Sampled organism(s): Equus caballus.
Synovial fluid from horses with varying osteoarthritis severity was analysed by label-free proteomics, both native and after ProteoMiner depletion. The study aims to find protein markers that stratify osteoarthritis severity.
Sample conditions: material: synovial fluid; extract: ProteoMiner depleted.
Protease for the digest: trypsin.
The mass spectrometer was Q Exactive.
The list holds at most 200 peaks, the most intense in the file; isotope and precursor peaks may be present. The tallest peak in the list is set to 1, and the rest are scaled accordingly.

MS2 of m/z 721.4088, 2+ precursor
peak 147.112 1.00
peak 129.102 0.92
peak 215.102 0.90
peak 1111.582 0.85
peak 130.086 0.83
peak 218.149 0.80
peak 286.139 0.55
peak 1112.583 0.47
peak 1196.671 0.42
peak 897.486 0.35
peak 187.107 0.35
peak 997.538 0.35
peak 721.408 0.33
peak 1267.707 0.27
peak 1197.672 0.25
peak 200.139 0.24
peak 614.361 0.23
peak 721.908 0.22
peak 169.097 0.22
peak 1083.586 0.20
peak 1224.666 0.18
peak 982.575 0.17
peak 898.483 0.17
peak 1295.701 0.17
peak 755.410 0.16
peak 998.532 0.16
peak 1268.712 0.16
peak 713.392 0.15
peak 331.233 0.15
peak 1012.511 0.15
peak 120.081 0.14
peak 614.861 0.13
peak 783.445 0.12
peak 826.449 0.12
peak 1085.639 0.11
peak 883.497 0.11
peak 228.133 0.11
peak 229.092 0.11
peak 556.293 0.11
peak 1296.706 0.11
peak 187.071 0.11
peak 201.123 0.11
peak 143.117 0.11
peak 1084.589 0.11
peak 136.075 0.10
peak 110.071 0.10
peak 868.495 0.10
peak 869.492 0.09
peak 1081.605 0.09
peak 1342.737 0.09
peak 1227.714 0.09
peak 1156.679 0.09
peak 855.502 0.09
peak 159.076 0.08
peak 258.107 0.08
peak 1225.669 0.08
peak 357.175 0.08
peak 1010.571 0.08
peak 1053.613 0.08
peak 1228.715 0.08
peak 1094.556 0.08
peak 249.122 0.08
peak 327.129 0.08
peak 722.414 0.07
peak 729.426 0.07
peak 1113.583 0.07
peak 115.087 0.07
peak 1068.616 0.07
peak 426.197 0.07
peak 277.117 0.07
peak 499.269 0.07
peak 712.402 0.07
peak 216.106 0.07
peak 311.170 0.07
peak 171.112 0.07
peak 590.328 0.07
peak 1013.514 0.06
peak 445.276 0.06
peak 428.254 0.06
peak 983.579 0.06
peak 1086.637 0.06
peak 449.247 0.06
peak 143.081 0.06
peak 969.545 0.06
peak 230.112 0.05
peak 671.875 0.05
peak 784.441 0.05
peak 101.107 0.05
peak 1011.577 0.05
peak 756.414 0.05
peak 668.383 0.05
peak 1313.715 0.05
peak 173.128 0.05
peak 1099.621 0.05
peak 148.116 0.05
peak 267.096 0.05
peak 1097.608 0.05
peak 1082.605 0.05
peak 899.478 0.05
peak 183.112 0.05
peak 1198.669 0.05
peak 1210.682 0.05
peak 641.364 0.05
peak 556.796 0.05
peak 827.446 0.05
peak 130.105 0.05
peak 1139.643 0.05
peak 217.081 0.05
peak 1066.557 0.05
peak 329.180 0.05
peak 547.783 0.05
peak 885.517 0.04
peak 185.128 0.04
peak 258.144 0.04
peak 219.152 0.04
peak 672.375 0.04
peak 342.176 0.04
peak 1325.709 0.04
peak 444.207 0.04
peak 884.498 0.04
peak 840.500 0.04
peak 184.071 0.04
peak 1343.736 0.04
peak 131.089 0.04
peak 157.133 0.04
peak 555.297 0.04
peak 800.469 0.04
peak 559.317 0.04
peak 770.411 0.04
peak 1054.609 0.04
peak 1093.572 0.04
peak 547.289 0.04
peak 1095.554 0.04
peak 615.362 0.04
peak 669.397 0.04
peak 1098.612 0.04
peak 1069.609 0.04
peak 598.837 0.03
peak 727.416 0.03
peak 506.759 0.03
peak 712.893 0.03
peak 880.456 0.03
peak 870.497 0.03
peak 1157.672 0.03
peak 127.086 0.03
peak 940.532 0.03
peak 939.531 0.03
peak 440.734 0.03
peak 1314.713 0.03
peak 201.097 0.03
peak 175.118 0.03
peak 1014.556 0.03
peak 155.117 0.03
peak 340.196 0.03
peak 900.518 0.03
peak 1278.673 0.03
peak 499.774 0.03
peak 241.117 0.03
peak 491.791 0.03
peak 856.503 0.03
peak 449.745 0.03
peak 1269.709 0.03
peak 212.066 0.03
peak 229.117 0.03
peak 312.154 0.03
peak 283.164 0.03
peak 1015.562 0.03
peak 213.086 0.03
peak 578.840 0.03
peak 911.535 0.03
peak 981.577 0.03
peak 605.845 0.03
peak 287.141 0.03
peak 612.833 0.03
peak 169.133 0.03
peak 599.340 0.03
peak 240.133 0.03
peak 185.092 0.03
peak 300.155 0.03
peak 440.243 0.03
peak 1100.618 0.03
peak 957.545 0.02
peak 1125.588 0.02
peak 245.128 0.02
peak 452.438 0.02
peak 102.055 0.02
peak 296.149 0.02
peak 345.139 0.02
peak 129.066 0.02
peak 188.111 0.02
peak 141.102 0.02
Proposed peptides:
1. VDAASLRGLNNLAK (prob. 99%)
Modifications: none; Chemical formula: C61H108N20O20; Theoretical neutral mass: 1440.8049 Da; Precursor mass error: -1.3 ppm; Explained intensity: 75%; Species: Equus caballus; Measured neutral mass: 1440.803 Da; Residues whose order the peaks leave open: none
Matched peaks: 101.11 (imm(K)); 115.09 (int AA-CO); 129.10 (y1-H2O); 130.09 (y1-NH3); 130.11 (y1-H2O M+1); 131.09 (y1-NH3 M+1); 143.08 (int AA); 143.12 (int GL-CO); 147.11 (y1); 148.12 (y1 M+1); 157.13 (int LA-CO); 159.08 (int AS); 171.11 (int GL); 185.13 (int LA); 187.07 (int DA); 187.11 (a2); 188.11 (a2 M+1); 200.14 (y2-H2O); 201.10 (int NN-CO); 201.12 (y2-NH3); 215.10 (b2); 216.11 (b2 M+1); 218.15 (y2); 219.15 (y2 M+1); 228.13 (int LN); 229.09 (int NN); 230.11 (int AAS); 258.11 (int DAA); 258.14 (a3); 286.14 (b3); 287.14 (b3 M+1); 329.18 (a4); 331.23 (y3); 342.18 (int LNN); 345.14 (int DAAS); 357.18 (b4); 426.20 (b5-H2O); 428.25 (y4-NH3); 444.21 (b5); 445.28 (y4); 499.27 (b10^2+); 499.77 (b10^2+ M+1); 547.29 (b11-H2O^2+); 547.78 (b11-NH3^2+); 556.29 (b11^2+); 556.80 (b11^2+ M+1); 559.32 (y5); 578.84 (y11^2+); 605.85 (y12-NH3^2+); 612.83 (b12^2+); 614.36 (y12^2+); 614.86 (y12^2+ M+1); 615.36 (y12^2+ M+2); 671.88 (y13^2+); 672.38 (y13^2+ M+1); 712.40 (parent-H2O^2+); 712.89 (parent-NH3^2+); 713.39 (b7); 721.41 (parent^2+); 721.91 (parent^2+ M+1); 722.41 (parent^2+ M+2); 729.43 (y7); 770.41 (b8); 855.50 (a9); 856.50 (a9 M+1); 868.50 (y8-NH3); 869.49 (y8-NH3 M+1); 870.50 (y8-NH3 M+2); 883.50 (b9); 884.50 (b9 M+1); 885.52 (y8); 969.55 (a10); 981.58 (y9-NH3); 997.54 (b10); 1068.62 (y10-NH3); 1083.59 (a11); 1084.59 (a11 M+1); 1085.64 (y10); 1086.64 (y10 M+1); 1093.57 (b11-H2O); 1094.56 (b11-NH3); 1095.55 (b11-NH3 M+1); 1111.58 (b11); 1112.58 (b11 M+1); 1113.58 (b11 M+2); 1139.64 (y11-NH3); 1156.68 (y11); 1196.67 (a12); 1197.67 (a12 M+1); 1198.67 (a12 M+2); 1210.68 (y12-NH3); 1224.67 (b12); 1225.67 (b12 M+1); 1227.71 (y12); 1228.72 (y12 M+1); 1267.71 (a13); 1268.71 (a13 M+1); 1269.71 (a13 M+2); 1278.67 (b13-NH3); 1295.70 (b13); 1296.71 (b13 M+1); 1325.71 (y13-NH3); 1342.74 (y13); 1343.74 (y13 M+1)